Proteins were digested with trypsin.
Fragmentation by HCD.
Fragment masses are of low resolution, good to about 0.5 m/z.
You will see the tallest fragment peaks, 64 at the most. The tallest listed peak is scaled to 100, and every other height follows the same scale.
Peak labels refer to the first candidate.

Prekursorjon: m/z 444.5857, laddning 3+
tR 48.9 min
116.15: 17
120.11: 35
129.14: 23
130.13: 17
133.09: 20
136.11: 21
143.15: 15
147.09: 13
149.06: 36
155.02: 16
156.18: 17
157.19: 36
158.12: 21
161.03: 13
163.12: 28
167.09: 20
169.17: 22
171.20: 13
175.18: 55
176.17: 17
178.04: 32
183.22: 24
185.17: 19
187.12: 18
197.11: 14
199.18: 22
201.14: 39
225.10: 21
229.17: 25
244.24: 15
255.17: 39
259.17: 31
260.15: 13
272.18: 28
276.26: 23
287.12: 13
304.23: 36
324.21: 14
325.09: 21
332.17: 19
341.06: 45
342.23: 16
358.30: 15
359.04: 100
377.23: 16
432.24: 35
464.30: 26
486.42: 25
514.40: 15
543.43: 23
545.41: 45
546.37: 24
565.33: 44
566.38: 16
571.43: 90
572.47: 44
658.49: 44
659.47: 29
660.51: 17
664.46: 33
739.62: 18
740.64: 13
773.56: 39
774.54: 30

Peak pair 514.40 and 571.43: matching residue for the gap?
Here the gap is 57.03, a match for glycine (G) with its residue mass of 57.02.

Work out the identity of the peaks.
175.18 → y1 +R
276.26 → y2 +T
377.23 → y3 +T
464.30 → y4 +S
565.33 → y5 +T
664.46 → y6 +V
304.23 → b2 +RF
201.14 → b3²⁺ +P
514.40 → b4 +L
571.43 → b5 +G
157.19 → y1-H2O
129.14 → a1
543.43 → a5
120.11 → imm. F
566.38 → y5 isotope
572.47 → b5 isotope

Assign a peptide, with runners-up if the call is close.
{"RFPLGPVTSTTR": "firm"}

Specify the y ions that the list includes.
y1, y2, y3, y4, y5 and y6.

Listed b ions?
b2, b3, b4 and b5.

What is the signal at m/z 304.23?
The identity of the m/z 304.23 peak is b2: the first 2 residues (RF), charge 1+.

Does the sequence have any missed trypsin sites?
The missed-cleavage count is 1, with no cut after R1.